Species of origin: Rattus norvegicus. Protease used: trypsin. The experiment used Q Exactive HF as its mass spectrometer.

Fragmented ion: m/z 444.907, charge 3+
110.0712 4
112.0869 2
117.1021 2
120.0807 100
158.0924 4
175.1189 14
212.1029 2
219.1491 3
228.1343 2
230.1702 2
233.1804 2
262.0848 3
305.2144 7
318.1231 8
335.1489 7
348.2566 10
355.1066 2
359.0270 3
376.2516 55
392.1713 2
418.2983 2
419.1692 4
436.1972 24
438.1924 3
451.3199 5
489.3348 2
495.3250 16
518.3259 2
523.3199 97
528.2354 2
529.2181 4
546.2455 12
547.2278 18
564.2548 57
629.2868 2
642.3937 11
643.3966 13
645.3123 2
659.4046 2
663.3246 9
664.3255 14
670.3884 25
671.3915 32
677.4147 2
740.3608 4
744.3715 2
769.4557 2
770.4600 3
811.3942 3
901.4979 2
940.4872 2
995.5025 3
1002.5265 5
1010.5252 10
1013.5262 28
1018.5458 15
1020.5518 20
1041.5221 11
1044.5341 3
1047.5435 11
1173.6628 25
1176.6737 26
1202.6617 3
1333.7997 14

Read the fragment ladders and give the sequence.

Converting the precursor at m/z 444.907 (3+) to neutral mass gives 1331.699 Da.

y series read C-terminus first; origin at water plus a proton (19.018):
y1 175.1189: +156.1011 = R
y2 335.1489: +160.0300 = C(+57.02)
y3 436.1972: +101.0483 = T
y4 564.2548: +128.0576 = Q
y5 663.3246: +99.0698 = V
Step from the final y ion to the whole peptide (MH+): 669.38 = a gap of unknown composition

b ions read from the N-terminal end; the starting point is a proton (1.007):
b1 376.2516: +375.2443 = A with the terminal +304.21
b2 523.3199: +147.0683 = F
b3 670.3884: +147.0685 = F
b4 769.4557: +99.0673 = V

The peptide assignment is (tmtpro)-AFFVQTC(cam)R, for which the calculated mass is 1331.698 Da.

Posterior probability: 0.99
Fragment assignments:
- 112.0869: imm(R-NH3)
- 120.0807: imm(F)
- 158.0924: y1-NH3
- 175.1189: y1
- 228.1343: internal VQ
- 262.0848: internal TC(cam)
- 305.2144: tag ion
- 318.1231: y2-NH3
- 335.1489: y2
- 348.2566: a1
- 376.2516: b1
- 419.1692: y3-NH3
- 436.1972: y3
- 495.3250: a2
- 523.3199: b2
- 546.2455: y4-H2O
- 547.2278: y4-NH3
- 564.2548: y4
- 642.3937: a3
- 645.3123: y5-H2O
- 663.3246: y5
- 670.3884: b3
- 769.4557: b4